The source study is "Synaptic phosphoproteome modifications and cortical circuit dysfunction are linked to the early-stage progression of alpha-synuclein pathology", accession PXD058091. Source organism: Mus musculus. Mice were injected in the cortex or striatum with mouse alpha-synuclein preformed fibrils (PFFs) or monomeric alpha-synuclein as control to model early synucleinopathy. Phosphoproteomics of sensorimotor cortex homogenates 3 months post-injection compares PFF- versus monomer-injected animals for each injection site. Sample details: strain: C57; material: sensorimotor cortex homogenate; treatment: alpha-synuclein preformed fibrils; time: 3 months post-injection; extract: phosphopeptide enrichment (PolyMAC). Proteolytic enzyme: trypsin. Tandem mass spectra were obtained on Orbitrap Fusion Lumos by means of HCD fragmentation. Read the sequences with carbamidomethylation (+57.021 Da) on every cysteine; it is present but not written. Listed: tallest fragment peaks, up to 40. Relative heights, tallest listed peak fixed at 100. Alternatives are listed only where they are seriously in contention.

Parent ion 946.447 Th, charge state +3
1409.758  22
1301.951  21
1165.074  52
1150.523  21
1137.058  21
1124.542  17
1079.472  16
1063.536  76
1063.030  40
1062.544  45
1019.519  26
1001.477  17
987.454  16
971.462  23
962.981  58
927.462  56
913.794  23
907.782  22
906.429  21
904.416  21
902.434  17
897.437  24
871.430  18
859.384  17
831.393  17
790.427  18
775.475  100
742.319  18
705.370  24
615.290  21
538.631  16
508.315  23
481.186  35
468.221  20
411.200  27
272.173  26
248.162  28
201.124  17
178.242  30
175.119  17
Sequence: GNS[Phospho]GLGFSIAGGTDNPHIGDDPGIFITK
P(correct): 90%
Runners-up: none close
Modifications: phosphorylation on S3; Calculated monoisotopic mass: 2836.3069 Da; Intensity explained: 58%; Bonds covered: 10 of 27; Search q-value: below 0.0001; Measured neutral mass: 2836.319 Da
Ion assignments: 201.124: internal SI, 248.162: y(2), 411.200: b(5)-H3PO4, 468.221: b(6)-H3PO4, 508.315: y(4), 615.290: b(7)-H3PO4, 705.370: y(13)(2+), 775.475: y(7), 913.794: precursor-H3PO4(3+), 927.462: y(18)(2+), 962.981: y(19)(2+), 1019.519: y(20)(2+), 1062.544: y(10), 1063.030: y(21)(2+), 1063.536: y(21)(2+) isotope, 1165.074: y(23)(2+), 1409.758: y(13)